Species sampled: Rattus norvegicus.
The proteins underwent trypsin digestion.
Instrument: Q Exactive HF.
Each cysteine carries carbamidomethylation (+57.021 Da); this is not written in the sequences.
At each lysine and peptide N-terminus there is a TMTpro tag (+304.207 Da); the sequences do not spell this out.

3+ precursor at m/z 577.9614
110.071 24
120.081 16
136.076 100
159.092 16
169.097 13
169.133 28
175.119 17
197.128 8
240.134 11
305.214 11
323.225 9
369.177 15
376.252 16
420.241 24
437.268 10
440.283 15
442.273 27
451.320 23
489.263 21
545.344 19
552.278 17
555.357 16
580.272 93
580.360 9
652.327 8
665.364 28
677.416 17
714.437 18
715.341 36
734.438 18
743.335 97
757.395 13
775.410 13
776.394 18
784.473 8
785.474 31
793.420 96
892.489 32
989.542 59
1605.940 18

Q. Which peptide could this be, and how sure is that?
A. DCYPVQETFIR, secure, 99%

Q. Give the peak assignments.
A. 120.081 = imm F, 136.076 = imm Y, 169.133 = int PV-CO, 175.119 = y_1, 197.128 = int PV, 305.214 = tag ion, 420.241 = b_1, 552.278 = a_2, 580.272 = b_2, 665.364 = y_5, 715.341 = a_3, 743.335 = b_3, 775.410 = y_6-H2O, 776.394 = y_6-NH3, 793.420 = y_6, 892.489 = y_7, 989.542 = y_8

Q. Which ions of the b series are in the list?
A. b1, b2 and b3.